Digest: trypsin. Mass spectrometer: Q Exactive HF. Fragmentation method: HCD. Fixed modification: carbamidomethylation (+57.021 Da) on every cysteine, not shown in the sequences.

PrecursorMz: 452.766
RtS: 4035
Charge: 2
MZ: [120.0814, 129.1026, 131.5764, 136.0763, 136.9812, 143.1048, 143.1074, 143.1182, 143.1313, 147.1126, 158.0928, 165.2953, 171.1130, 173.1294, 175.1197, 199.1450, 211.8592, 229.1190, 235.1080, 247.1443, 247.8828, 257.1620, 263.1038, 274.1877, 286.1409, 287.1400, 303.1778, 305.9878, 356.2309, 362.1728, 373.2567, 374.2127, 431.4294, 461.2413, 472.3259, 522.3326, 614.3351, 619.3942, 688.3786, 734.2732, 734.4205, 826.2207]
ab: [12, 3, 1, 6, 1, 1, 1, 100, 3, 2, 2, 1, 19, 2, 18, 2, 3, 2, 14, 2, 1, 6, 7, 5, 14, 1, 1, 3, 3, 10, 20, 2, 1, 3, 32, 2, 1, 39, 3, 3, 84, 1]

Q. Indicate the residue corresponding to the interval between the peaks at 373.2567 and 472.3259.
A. Gap: 99.0692 | Match: valine (V) | Residue mass: 99.0684

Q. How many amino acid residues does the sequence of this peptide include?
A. 8 amino acid residues.

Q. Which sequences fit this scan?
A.
- GIDFVVVR (99%)

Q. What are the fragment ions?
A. 120.0814 Imm-F | 143.1182 a2+ | 158.0928 y1-NH3+ | 171.1130 b2+ | 175.1197 y1+ | 199.1450 internal VV | 229.1190 internal ID | 235.1080 internal DF-CO | 247.1443 internal FV | 257.1620 y2-NH3+ | 263.1038 internal DF | 274.1877 y2+ | 286.1409 b3+ | 356.2309 y3-NH3+ | 362.1728 internal DFV | 373.2567 y3+ | 461.2413 internal DFVV | 472.3259 y4+ | 619.3942 y5+ | 734.4205 y6+

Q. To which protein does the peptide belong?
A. 3-isopropylmalate dehydrogenase (leuB, Q18AJ0), residues 128 to 135.

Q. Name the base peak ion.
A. The signal at m/z 143.1182 corresponds to a2+, namely the first 2 residues (GI), charge 1+, minus CO.

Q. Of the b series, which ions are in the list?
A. b2 and b3.